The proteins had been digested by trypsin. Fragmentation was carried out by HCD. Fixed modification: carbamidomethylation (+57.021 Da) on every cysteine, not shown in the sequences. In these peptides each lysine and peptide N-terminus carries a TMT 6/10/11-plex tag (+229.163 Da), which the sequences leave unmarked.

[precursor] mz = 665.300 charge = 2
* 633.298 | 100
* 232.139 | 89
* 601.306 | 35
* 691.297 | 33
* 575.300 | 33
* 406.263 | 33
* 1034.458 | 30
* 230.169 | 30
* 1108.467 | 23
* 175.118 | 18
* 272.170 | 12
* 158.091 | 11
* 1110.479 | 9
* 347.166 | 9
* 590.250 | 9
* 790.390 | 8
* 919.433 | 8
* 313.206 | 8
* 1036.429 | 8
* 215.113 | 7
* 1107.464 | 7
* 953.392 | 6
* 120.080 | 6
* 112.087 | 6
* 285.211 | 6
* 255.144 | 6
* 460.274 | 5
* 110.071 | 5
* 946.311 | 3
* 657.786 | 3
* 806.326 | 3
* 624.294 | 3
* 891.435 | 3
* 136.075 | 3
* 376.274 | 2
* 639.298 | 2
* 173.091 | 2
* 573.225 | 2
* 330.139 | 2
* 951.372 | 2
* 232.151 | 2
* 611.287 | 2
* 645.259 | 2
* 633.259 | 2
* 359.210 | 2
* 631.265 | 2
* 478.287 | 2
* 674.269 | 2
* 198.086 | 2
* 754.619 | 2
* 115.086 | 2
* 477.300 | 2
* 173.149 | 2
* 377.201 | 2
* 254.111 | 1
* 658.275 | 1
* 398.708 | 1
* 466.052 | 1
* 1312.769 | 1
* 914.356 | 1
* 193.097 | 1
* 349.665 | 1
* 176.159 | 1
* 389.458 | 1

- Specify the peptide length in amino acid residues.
  It has 9 residues.

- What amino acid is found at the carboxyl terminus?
  Arginine, written R.

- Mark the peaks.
  y1 +R: 175.118
y2 +G: 232.139
y3 +D: 347.166
y5 +NE: 590.250
y6 +T: 691.297
y7 +D: 806.326
y8 +F: 953.392
b1 +M[+15.9949]: 377.201
b3 +FD: 639.298
y1-17: 158.091
y2-17: 215.113
y3-17: 330.139
y5-17: 573.225
y6-17: 674.269
b2-64: 460.274
b3-64: 575.300
b5-64: 790.390
b6-64: 919.433
b7-64: 1034.458
prec-64^2+: 633.298
immonium R-17: 112.087
immonium F: 120.080
intact tag: 230.169

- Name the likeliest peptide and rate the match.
  M[+15.9949]FDTNEDGR (prob. 0.99)

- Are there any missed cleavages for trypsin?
  No site was missed.

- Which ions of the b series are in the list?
  b1 and b3.